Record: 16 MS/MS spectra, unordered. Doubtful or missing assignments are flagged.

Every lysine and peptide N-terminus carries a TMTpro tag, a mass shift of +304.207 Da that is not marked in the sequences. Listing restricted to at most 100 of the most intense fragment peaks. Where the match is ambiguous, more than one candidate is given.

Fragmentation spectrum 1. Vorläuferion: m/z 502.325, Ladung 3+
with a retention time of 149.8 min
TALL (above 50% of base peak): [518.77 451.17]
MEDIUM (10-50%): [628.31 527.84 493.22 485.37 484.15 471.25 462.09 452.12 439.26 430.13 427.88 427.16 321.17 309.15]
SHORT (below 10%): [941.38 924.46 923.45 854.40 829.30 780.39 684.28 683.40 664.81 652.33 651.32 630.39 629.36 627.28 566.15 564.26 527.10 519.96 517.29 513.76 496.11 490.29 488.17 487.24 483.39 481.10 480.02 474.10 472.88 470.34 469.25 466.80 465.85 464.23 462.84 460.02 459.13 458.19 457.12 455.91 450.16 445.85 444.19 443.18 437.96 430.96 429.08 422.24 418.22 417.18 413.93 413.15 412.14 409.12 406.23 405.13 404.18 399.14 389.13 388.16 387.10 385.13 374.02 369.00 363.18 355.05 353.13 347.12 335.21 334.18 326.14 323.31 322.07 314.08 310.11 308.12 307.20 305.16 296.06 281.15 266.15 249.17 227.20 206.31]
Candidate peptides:
1. LPLPESLK (confident, 99%)
Explained peaks: 451.17 is y1, 564.26 is y2, 651.32 is y3, 439.26 is y5^2, 418.22 is b1, 628.31 is b3, 854.40 is b5, 427.88 is b5^2, 471.25 is b6^2, 527.84 is b7^2, 430.13 is y5-18^2, 923.45 is b6-18, 462.09 is b6-18^2, 518.77 is b7-18^2, 452.12 is y1 13C, 629.36 is b3 13C, 652.33 is y3 13C, 924.46 is b6-18 13C

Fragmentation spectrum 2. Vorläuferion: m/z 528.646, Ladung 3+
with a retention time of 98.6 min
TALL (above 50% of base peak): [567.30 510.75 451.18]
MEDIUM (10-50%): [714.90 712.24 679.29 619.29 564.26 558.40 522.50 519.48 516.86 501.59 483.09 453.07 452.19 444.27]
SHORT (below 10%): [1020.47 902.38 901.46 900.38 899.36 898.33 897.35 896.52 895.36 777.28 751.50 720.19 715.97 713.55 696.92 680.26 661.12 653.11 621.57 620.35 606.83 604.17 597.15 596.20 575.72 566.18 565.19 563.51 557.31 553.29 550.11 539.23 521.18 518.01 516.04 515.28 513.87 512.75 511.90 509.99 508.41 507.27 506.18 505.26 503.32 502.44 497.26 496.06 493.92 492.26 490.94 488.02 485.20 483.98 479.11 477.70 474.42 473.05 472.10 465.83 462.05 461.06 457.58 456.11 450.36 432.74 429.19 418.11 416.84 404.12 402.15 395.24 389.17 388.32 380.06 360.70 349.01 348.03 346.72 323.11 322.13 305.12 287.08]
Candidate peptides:
1. SVQTGQDLK (confident, 99%)
Explained peaks: 451.18 is y1, 564.26 is y2, 679.29 is y3, 404.12 is y4^2, 483.09 is y6^2, 619.29 is b3, 777.28 is b5, 453.07 is b6^2, 1020.47 is b7, 510.75 is b7^2, 567.30 is b8^2, 444.27 is b6-18^2, 501.59 is b7-18^2, 558.40 is b8-18^2, 522.50 is parent-18^3, 452.19 is y1 13C, 565.19 is y2 13C, 620.35 is b3 13C, 680.26 is y3 13C

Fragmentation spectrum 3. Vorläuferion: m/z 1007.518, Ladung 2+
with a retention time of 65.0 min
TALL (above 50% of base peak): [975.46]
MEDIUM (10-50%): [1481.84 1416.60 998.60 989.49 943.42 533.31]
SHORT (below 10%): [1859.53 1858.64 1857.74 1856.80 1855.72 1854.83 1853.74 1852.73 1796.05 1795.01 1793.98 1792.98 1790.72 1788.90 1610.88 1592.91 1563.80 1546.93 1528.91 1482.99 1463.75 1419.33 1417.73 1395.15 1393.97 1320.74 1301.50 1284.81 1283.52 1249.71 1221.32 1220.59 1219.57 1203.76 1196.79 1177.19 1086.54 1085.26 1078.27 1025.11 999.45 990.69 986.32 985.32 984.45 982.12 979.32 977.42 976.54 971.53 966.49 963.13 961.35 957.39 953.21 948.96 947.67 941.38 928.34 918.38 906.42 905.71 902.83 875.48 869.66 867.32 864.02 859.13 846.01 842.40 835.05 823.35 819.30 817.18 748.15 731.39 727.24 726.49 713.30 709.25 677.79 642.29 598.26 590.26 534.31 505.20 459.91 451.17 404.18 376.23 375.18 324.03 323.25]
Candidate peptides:
1. VEPTPEESQDM[+15.9949]K (confident, 99%)
Explained peaks: 451.17 is y1, 598.26 is y2, 928.34 is y5, 1283.52 is y8, 1481.84 is y10, 1610.88 is y11, 404.18 is b1, 533.31 is b2, 731.39 is b4, 1086.54 is b7, 1416.60 is b10, 376.23 is a1, 998.60 is parent-18^2, 534.31 is b2 13C, 1417.73 is b10 13C, 1482.99 is y10 13C

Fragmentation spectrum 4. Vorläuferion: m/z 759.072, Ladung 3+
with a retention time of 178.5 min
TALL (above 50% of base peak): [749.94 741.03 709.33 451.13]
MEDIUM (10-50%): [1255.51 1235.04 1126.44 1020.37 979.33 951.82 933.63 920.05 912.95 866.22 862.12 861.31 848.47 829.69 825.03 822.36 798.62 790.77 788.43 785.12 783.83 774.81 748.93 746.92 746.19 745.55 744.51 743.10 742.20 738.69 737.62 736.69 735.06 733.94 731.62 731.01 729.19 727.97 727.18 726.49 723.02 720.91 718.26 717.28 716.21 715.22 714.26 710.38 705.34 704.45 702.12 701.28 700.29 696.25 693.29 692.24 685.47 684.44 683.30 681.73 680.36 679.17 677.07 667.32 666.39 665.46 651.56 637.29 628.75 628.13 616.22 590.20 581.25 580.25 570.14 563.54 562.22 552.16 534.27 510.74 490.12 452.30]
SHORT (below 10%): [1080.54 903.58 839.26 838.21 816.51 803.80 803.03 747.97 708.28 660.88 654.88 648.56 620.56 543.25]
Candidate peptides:
1. DFADILM[+15.9949]EPTLEEK (confident, 99%)
Explained peaks: 451.13 is y1, 580.25 is y2, 709.33 is y3, 822.36 is y4, 1020.37 is y6, 705.34 is y9^2, 866.22 is b5, 979.33 is b6, 1126.44 is b7, 563.54 is b7^2, 1255.51 is b8, 783.83 is b11^2, 848.47 is b12^2, 912.95 is b13^2, 774.81 is b11-18^2, 452.30 is y1 13C, 581.25 is y2 13C, 710.38 is y3 13C

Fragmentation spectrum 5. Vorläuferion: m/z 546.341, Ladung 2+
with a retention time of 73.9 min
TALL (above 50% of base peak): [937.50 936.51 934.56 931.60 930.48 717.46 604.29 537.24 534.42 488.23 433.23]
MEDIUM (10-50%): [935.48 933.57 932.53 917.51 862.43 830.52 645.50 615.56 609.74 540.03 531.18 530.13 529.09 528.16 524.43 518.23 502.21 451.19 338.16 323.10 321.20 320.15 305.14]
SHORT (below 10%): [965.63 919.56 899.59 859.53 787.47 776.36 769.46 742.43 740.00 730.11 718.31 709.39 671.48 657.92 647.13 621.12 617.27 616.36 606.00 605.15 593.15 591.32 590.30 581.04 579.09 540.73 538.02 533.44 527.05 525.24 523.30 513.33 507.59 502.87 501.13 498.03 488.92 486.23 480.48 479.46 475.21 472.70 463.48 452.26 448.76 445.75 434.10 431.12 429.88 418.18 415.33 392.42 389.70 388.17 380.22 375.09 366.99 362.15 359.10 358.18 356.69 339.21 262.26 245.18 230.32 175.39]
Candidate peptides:
1. GLEIISR (probable, 90%)
2. GLELLSR (unlikely, 5%)
The I/L forms fit the peaks equally well.
Explained peaks for the first candidate: 488.23 is y4, 617.27 is y5, 362.15 is b1, 475.21 is b2, 604.29 is b3, 717.46 is b4, 830.52 is b5, 917.51 is b6, 358.18 is y3-17, 899.59 is b6-18, 537.24 is parent-18^2, 605.15 is b3 13C, 718.31 is b4 13C

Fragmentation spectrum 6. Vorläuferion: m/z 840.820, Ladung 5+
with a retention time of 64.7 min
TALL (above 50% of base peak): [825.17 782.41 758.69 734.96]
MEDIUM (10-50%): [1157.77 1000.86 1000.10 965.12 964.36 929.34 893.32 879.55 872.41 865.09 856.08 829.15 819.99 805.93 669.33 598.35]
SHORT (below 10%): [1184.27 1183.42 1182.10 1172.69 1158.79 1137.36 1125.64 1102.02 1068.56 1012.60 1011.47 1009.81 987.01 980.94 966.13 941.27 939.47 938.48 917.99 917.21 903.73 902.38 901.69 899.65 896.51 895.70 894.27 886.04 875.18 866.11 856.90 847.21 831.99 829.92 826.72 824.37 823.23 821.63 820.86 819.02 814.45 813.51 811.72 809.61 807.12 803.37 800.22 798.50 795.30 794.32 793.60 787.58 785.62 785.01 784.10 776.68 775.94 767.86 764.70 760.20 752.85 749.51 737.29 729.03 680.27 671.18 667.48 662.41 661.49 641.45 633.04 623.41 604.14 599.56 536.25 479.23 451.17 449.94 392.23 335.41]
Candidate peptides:
1. SSGPPPPSGSSGSEAAAGAAAPASQHPATGTGAVQTEAM[+15.9949]K (confident, 98%)
Explained peaks: 598.35 is y2, 669.33 is y3, 798.50 is y4, 758.69 is y20^3, 782.41 is y21^3, 805.93 is y22^3, 825.17 is y23^3, 872.41 is y25^3, 1157.77 is y35^3, 392.23 is b1, 479.23 is b2, 536.25 is b3, 1011.47 is b8, 1068.56 is b9, 865.09 is b17^2, 964.36 is b20^2, 1000.10 is b21^2, 896.51 is a7, 451.17 is y1 or a2, 1012.60 is b8 13C

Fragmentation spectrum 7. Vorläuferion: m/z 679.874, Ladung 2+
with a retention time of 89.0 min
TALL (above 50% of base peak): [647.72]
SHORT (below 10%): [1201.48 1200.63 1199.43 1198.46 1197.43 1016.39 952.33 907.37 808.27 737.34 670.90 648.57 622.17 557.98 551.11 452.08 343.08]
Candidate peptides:
1. M[+15.9949]VAPPAEPAR (probable, 90%)
Explained peaks: 343.08 is y3, 737.34 is y7, 907.37 is y9, 452.08 is b1, 1016.39 is b7

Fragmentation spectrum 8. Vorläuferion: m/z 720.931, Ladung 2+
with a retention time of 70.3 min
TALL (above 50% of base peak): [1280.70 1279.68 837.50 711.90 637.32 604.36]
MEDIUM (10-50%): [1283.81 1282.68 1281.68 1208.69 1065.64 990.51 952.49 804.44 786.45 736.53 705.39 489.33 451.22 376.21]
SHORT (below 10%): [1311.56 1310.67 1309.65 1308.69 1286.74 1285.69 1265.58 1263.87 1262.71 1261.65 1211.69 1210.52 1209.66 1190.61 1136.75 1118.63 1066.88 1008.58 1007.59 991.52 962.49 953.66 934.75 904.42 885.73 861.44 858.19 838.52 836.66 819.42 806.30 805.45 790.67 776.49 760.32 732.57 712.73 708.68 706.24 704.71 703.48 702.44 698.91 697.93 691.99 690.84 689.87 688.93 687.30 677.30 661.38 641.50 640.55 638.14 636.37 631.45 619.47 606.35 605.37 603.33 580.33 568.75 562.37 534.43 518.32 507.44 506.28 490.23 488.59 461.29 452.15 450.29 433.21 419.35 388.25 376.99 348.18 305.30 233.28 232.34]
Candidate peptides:
1. ALDTVGEK (confident, 99%)
Explained peaks: 451.22 is y1, 580.33 is y2, 637.32 is y3, 736.53 is y4, 837.50 is y5, 952.49 is y6, 1065.64 is y7, 376.21 is b1, 489.33 is b2, 604.36 is b3, 705.39 is b4, 804.44 is b5, 861.44 is b6, 990.51 is b7, 819.42 is y5-18, 687.30 is b4-18, 786.45 is b5-18, 348.18 is a1, 461.29 is a2, 776.49 is a5, 711.90 is parent-18^2, 452.15 is y1 13C, 490.23 is b2 13C, 605.37 is b3 13C, 638.14 is y3 13C, 706.24 is b4 13C, 805.45 is b5 13C, 838.52 is y5 13C, 953.66 is y6 13C, 991.52 is b7 13C

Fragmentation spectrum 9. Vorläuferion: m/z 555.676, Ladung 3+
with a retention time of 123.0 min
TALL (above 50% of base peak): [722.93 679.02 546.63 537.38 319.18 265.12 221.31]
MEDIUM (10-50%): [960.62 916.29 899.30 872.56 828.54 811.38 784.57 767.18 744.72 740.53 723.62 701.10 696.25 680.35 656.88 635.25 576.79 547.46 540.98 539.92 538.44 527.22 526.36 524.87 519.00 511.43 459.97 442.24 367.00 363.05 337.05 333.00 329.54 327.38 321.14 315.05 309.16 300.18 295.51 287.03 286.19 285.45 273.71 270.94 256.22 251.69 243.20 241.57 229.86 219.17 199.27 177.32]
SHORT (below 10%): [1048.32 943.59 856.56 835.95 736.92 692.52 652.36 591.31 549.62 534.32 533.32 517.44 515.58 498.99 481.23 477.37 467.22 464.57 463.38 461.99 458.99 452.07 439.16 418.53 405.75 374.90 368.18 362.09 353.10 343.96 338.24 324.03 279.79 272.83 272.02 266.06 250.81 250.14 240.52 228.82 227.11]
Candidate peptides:
1. HVGALTQLVGPLR (likely, 75%)
Explained peaks: 498.99 is y9^2, 534.32 is y10^2, 736.92 is b12-18^2

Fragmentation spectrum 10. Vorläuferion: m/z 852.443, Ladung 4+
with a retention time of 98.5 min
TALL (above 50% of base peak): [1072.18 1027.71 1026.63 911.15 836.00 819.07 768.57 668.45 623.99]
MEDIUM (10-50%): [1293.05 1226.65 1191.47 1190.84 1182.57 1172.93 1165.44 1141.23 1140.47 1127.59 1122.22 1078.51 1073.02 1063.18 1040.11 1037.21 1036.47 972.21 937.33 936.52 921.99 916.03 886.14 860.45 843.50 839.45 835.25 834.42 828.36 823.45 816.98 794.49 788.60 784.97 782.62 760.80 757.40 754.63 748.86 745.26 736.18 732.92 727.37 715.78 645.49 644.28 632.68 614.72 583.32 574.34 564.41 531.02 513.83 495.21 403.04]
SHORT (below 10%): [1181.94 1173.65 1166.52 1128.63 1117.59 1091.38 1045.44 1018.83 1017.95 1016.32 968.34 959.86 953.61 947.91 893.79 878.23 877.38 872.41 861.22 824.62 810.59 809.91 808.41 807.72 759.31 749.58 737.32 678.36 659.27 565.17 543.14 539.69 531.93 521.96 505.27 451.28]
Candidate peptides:
1. GSASESPSASVAEATTTDVQVTPTALLQLDR (confident, 99%)
Explained peaks: 403.04 is y3, 644.28 is y5, 757.40 is y6, 828.36 is y7, 1026.63 is y9, 513.83 is y9^2, 1127.59 is y10, 1226.65 is y11, 784.97 is y14^2, 835.25 is y15^2, 886.14 is y16^2, 936.52 is y17^2, 972.21 is y18^2, 1036.47 is y19^2, 1072.18 is y20^2, 1293.05 is y25^2, 736.18 is b5, 823.45 is b6, 1078.51 is b9, 819.07 is b15^2, 1140.47 is b21^2, 911.15 is b17-18^2, 1165.44 is b10 or y22^2, 737.32 is b5 13C, 824.62 is b6 13C, 1027.71 is y9 13C, 1128.63 is y10 13C

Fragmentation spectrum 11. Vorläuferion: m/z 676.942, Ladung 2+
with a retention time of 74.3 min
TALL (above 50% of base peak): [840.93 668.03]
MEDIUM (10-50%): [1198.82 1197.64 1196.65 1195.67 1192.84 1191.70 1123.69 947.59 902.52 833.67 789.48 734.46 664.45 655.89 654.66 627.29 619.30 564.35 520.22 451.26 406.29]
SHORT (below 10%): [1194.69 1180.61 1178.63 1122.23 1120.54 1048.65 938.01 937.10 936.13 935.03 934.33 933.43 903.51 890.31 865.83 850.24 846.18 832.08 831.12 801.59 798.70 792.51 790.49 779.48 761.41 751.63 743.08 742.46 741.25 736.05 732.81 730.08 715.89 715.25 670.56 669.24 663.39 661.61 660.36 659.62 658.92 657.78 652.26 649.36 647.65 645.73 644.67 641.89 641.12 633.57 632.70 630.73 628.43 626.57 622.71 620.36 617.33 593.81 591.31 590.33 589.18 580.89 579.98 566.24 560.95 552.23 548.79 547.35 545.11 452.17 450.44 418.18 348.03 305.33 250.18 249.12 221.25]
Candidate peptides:
1. TNVGILK (possible, 60%)
Explained peaks: 451.26 is y1, 564.35 is y2, 734.46 is y4, 833.67 is y5, 947.59 is y6, 406.29 is b1, 520.22 is b2, 619.30 is b3, 789.48 is b5, 902.52 is b6, 547.35 is y2-17, 591.31 is a3, 761.41 is a5, 668.03 is parent-18^2, 452.17 is y1 13C, 620.36 is b3 13C, 790.49 is b5 13C, 903.51 is b6 13C

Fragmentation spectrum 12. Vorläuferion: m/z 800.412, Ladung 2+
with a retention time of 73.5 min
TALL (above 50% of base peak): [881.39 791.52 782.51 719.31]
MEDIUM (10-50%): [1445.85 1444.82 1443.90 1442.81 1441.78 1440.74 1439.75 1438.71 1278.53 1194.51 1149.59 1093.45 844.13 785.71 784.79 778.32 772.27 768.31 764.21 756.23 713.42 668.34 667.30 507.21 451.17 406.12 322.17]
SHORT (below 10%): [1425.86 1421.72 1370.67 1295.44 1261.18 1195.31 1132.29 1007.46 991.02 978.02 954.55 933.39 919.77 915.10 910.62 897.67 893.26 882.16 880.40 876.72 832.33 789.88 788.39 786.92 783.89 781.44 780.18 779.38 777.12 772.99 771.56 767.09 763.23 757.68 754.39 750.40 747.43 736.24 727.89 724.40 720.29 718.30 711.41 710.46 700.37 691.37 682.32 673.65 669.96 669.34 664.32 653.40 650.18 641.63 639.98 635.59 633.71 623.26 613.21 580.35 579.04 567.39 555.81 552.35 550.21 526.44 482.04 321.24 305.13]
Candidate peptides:
1. TTPDLTSEEFR (confident, 99%)
Explained peaks: 322.17 is y2, 451.17 is y3, 580.35 is y4, 667.30 is y5, 768.31 is y6, 881.39 is y7, 1093.45 is y9, 1194.51 is y10, 406.12 is b1, 507.21 is b2, 719.31 is b4, 832.33 is b5, 933.39 is b6, 1149.59 is b8, 1278.53 is b9, 305.13 is y2-17, 650.18 is y5-17, 691.37 is a4, 791.52 is parent-18^2, 720.29 is b4 13C, 1195.31 is y10 13C

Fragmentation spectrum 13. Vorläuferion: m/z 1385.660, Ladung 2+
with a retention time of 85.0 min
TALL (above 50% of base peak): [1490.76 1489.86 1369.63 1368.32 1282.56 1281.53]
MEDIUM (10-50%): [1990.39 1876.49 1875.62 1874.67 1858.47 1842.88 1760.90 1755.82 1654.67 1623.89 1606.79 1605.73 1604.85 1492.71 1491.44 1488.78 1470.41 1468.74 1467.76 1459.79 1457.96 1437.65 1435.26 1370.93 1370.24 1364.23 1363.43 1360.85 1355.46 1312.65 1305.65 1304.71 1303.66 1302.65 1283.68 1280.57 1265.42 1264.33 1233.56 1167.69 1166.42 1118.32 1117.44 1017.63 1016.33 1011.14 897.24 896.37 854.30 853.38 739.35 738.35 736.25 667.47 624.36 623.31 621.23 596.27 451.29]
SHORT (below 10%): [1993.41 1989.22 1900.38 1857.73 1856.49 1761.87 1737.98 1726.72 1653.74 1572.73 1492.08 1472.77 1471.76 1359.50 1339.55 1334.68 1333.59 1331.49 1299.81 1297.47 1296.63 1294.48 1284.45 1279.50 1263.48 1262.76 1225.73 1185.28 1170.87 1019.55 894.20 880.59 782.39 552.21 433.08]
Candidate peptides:
1. QYANDNGVDGEWTYDDATK (confident, 99%)
Explained peaks: 451.29 is y1, 552.21 is y2, 623.31 is y3, 738.35 is y4, 853.38 is y5, 1016.33 is y6, 1117.44 is y7, 1303.66 is y8, 1489.86 is y10, 1760.90 is y13, 433.08 is b1, 596.27 is b2, 667.47 is b3, 896.37 is b5, 1166.42 is b8, 1281.53 is b9, 1467.76 is b11, 1653.74 is b12, 1263.48 is b9-18, 1726.72 is a13, 624.36 is y3 13C, 739.35 is y4 13C, 897.24 is b5 13C, 1118.32 is y7 13C, 1304.71 is y8 13C, 1761.87 is y13 13C

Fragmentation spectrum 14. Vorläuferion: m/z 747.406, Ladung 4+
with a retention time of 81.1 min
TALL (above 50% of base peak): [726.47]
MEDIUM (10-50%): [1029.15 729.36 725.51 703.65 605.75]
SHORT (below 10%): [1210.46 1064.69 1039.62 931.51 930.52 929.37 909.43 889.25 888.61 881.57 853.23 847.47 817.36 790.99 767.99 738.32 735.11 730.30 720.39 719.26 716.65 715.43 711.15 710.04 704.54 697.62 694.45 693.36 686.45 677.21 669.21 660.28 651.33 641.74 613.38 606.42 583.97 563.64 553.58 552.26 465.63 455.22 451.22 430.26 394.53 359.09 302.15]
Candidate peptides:
1. AVQGGAAAPVVGAVQPVPGM[+15.9949]PPM[+15.9949]PQAPR (probable, 90%)
Explained peaks: 909.43 is y8, 455.22 is y8^2, 1210.46 is y11, 605.75 is y11^2, 703.65 is y13^2, 767.99 is y14^2, 853.23 is y16^2, 881.57 is y17^2, 1029.15 is y20^2, 930.52 is b8, 726.47 is b14^2, 889.25 is b17^2, 931.51 is b8 13C

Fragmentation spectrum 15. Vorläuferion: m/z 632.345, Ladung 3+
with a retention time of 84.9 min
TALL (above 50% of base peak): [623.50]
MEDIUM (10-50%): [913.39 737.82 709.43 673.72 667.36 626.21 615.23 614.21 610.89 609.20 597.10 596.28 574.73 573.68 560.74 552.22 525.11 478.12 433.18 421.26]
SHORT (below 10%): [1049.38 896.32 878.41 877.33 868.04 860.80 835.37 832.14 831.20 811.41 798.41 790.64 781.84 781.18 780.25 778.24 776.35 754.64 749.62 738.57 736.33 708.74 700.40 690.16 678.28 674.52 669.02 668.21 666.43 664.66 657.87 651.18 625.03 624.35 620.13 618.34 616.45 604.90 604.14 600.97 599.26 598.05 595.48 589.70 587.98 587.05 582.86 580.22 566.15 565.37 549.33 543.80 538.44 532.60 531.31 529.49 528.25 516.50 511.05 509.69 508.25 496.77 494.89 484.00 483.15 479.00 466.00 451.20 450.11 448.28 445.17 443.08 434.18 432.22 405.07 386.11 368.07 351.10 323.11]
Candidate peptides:
1. ETLQLEGAAEAGFVR (probable, 90%)
Explained peaks: 421.26 is y3, 478.12 is y4, 549.33 is y5, 678.28 is y6, 877.33 is y9, 560.74 is y11^2, 776.35 is b4, 538.44 is b7^2, 573.68 is b8^2, 609.20 is b9^2, 673.72 is b10^2, 709.43 is b11^2, 737.82 is b12^2, 615.23 is y12-18^2, 479.00 is y4 13C, 878.41 is y9 13C

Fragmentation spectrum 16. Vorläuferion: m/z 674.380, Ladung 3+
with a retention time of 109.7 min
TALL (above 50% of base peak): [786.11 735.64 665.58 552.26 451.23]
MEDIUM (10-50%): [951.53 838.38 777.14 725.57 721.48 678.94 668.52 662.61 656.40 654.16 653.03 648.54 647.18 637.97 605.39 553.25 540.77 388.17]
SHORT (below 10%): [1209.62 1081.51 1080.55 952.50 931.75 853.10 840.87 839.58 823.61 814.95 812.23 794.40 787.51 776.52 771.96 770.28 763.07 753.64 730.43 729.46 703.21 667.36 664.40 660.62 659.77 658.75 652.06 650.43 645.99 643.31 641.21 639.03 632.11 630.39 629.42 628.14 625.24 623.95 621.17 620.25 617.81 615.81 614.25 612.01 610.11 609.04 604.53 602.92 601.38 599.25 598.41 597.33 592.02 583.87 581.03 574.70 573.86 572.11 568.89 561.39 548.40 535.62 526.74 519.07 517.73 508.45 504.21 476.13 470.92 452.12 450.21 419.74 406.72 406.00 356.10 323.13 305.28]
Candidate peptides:
1. AYWLLEEM[+15.9949]LTK (confident, 99%)
Explained peaks: 451.23 is y1, 552.26 is y2, 665.58 is y3, 838.38 is b4, 951.53 is b5, 1080.55 is b6, 540.77 is b6^2, 1209.62 is b7, 605.39 is b7^2, 678.94 is b8^2, 735.64 is b9^2, 786.11 is b10^2, 794.40 is y4-18, 777.14 is b10-18^2, 668.52 is parent-18^3, 452.12 is y1 13C, 553.25 is y2 13C, 952.50 is b5 13C, 1081.51 is b6 13C

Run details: Sample from Mus musculus. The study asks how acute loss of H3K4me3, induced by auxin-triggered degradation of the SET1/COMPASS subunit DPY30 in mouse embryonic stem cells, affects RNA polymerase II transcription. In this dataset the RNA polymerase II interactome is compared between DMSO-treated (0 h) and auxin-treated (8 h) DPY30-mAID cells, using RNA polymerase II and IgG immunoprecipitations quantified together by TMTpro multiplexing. The sample: strain: E14 embryonic stem cells, DPY30-mAID; material: cells; extract: immunoprecipitate; mixed conditions: vehicle (DMSO) 0 h and auxin 8 h; anti-RNA polymerase II and IgG control pull-downs. The protease used was trypsin. Instrument and fragmentation method: Orbitrap Fusion Lumos, CID. Expect fragment mass errors of up to 0.5 m/z.